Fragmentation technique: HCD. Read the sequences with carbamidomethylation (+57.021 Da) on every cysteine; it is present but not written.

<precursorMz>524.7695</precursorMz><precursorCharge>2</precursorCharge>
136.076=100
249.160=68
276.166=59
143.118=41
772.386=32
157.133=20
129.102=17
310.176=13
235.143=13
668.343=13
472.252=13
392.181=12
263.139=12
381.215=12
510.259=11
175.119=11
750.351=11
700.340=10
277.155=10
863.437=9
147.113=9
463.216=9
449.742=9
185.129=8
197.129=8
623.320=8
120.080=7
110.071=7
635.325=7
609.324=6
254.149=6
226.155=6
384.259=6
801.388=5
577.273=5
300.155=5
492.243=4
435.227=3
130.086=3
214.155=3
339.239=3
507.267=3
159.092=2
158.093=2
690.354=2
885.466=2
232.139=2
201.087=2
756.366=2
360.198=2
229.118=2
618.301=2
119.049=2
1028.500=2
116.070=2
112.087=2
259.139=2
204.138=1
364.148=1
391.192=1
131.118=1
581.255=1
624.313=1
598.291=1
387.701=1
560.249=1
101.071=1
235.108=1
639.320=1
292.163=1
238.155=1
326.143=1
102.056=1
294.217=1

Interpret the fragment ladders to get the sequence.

For the precursor at m/z 524.7695 in charge state 2+, the neutral mass is 1047.524 Da.

y ladder, read from the C-terminal end, beginning with water plus a proton (19.018):
y1 147.113: +128.095 = K
y2 310.176: +163.063 = Y
y3 381.215: +71.039 = A
y4 510.259: +129.044 = E
y5 609.324: +99.065 = V
y6 772.386: +163.062 = Y
y7 885.466: +113.080 = L/I
What is left from the last y ion to MH+: 163.07 = Y

The matched peptide reads YIYVEAYK and has a calculated mass of 1047.528 Da. The masses do not tell L from I, so that choice is not read from the ladders.

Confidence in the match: 99%
Peak annotations: 136.076 [Y immonium] | 249.160 [a2] | 772.386 [y6] | 129.102 [y1-H2O] | 310.176 [y2] | 235.143 [internal YV-CO] | 392.181 [internal YVE] | 263.139 [internal YV] | 381.215 [y3] | 510.259 [y4] | 277.155 [b2] | 147.113 [y1] | 463.216 [internal YVEA] | 609.324 [y5] | 300.155 [internal VEA] | 492.243 [y4-H2O] | 130.086 [y1-NH3] | 885.466 [y7] | 201.087 [internal EA] | 229.118 [internal VE] | 259.139 [b2-H2O] | 364.148 [internal EAY] | 235.108 [internal AY] | 292.163 [y2-H2O] | 102.056 [E immonium]
Probably co-isolated: AIIDQFGQR (2+, m/z 524.28): 175.119 [y1] | 185.129 [b2] | 360.198 [y3] | 507.267 [y4] | 635.325 [y5] | 750.351 [y6] | 863.437 [y7]